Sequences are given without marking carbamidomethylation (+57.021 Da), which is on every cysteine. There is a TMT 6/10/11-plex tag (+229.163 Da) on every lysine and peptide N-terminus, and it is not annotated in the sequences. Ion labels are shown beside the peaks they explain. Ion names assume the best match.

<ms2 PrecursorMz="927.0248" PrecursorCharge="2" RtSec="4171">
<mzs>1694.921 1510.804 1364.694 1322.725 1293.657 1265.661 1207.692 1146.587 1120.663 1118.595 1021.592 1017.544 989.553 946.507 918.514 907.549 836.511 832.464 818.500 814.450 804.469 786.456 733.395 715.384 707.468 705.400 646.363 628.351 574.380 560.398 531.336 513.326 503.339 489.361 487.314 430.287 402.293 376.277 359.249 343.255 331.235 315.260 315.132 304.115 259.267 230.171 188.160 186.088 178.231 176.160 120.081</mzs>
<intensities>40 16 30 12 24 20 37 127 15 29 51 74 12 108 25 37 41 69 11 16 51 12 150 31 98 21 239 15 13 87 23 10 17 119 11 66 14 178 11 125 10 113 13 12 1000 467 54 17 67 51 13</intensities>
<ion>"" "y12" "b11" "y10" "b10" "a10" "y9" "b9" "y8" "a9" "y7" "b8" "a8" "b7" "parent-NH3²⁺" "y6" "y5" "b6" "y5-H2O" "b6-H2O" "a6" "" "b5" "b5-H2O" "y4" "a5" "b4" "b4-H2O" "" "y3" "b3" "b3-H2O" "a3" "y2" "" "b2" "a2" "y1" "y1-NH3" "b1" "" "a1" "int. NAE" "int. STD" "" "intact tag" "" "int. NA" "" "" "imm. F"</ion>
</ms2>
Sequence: ISTDSVNAEFALK
ID confidence: confident, 99%
Modifications: only the fixed ones; Elemental formula: C77[13C]8H139N17[15N]2O26; Error: +0.1 ppm; Share of listed intensity explained: 68%; Cleavages seen: 12 of 12; From protein: Phosphoenolpyruvate-protein phosphotransferase (ptsI, P08838); Residues: 93-105; Observed mass: 1852.035 Da; Order taken from the database: none

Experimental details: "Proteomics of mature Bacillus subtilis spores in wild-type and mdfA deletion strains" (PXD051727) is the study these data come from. Organism(s): Bacillus subtilis PY79. Experimental condition: strain: PY79; material: mature spores; extract: high pH reversed-phase peptide fraction; fraction: 4. Protease for the digest: trypsin. Instrument = Orbitrap Fusion.